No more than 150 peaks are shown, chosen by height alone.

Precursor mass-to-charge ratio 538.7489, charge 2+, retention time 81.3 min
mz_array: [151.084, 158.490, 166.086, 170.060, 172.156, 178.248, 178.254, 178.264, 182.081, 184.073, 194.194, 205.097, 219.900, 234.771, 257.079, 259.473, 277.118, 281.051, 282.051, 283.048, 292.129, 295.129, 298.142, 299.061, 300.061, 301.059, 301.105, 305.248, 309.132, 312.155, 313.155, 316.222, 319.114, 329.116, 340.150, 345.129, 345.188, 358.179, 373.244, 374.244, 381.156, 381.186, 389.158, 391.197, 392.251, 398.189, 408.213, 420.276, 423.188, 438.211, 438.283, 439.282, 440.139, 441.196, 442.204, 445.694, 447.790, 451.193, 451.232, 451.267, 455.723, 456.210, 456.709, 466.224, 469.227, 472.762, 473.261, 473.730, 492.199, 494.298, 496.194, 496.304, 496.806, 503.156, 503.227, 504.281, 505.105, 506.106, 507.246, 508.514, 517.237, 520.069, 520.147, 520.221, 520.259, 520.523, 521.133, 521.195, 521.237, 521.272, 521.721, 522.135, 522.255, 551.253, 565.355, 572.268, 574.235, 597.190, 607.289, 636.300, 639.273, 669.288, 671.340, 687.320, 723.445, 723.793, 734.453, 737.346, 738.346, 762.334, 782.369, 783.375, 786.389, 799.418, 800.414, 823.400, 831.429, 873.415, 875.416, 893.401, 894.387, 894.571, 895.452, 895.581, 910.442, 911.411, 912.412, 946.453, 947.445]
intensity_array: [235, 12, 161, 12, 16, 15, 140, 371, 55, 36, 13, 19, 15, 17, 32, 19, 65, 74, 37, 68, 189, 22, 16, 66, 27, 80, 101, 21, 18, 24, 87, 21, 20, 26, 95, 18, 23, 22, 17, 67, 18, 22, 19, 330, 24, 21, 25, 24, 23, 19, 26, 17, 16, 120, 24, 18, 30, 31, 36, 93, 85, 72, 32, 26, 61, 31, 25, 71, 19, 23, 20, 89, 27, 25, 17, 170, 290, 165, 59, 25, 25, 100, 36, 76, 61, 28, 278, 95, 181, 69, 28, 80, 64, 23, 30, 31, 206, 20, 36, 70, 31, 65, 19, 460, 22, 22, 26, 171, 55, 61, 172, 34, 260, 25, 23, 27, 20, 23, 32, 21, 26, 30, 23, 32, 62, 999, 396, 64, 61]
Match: [Gln->pyro-Glu]-QEVTNNLEF (confidence 99%)
Intensity explained: 28%
Bonds covered: 6 of 8
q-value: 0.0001
Protein: Caprin-1 (CAPRIN1, Q14444)
Protein's organism: Homo sapiens
Assigned peaks: y1+ at 166.086 | y2-H2O+ at 277.118 | y2+ at 295.129 | a3+ at 312.155 | b3+ at 340.150 | y3+ at 408.213 | b4-H2O+ at 423.188 | b4+ at 441.196 | b4+ isotope at 442.204 | y4+ at 522.255 | y5+ at 636.300 | b6+ at 669.288 | y6+ at 737.346 | y6+ isotope at 738.346 | b7+ at 782.369 | b7+ isotope at 783.375 | b8-H2O+ at 893.401 | b8-NH3+ at 894.387 | b8+ at 911.411 | b8+ isotope at 912.412

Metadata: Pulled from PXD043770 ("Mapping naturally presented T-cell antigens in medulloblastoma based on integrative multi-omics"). The sample comes from Homo sapiens. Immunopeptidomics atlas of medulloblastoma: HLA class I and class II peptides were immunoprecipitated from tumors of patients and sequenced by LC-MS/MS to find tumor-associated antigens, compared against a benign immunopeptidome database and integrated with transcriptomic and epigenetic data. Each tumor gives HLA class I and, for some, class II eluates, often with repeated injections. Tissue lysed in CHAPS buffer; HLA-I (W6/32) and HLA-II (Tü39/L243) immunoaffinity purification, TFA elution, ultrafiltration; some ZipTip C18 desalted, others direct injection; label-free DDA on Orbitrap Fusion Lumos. Conditions of this sample: material: brain tumor tissue; clinical group: medulloblastoma; extract: HLA class I immunoprecipitation (W6/32). The samples were not digested with a protease. Spectra were recorded on Orbitrap Fusion Lumos using CID fragmentation.